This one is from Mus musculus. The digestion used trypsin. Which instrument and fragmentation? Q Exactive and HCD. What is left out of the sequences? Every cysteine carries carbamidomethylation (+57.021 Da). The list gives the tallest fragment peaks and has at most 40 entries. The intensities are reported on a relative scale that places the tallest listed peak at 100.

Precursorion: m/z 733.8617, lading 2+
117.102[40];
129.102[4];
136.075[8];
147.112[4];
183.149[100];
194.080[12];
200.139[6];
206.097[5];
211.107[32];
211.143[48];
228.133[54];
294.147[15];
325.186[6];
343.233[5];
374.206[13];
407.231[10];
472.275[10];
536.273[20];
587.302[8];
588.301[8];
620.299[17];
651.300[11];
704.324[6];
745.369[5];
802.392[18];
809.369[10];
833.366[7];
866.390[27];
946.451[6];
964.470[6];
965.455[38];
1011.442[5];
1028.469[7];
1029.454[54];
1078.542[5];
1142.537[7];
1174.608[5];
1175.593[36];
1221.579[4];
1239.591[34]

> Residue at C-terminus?
Lysine, i.e. K.

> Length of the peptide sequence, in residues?
The peptide has 13 residues.

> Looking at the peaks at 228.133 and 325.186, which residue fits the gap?
They sit 97.053 apart, and that matches proline (P) (residue mass 97.053).

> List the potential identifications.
{"VQPIYGGTN[Deamidated]EIM[Oxidation]K": "high"}

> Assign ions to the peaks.
y1 +K (147.112), y2 +M[Oxidation] (294.147), y3 +I (407.231), y4 +E (536.273), y5 +N[Deamidated] (651.300), y7 +GT (809.369), y8 +G (866.390), y9 +Y (1029.454), y10 +I (1142.537), y11 +P (1239.591), y11++ (620.299), b2 +VQ (228.133), b3 +P (325.186), y1-H2O (129.102), y3-CH4SO (343.233), y4-CH4SO (472.275), y5-CH4SO (587.302), y7-CH4SO (745.369), y8-CH4SO (802.392), y9-CH4SO (965.455), y9-H2O (1011.442), y10-CH4SO (1078.542), y11-CH4SO (1175.593), y11-H2O (1221.579), y11-CH4SO++ (588.301), b2-NH3 (211.107), a2 (200.139), internal PI-CO (183.149), internal PI (211.143), internal PIY (374.206), immonium Y (136.075)

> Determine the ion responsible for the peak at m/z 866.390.
mz=866.390; ion=y8; description=the last 8 residues (GGTNEIMK), charge 1+

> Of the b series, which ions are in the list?
b2 and b3.

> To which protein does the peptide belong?
Long-chain specific acyl-CoA dehydrogenase, mitochondrial (Acadl, P51174), residues 407 to 419.

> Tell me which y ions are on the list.
y1, y2, y3, y4, y5, y7, y8, y9, y10 and y11.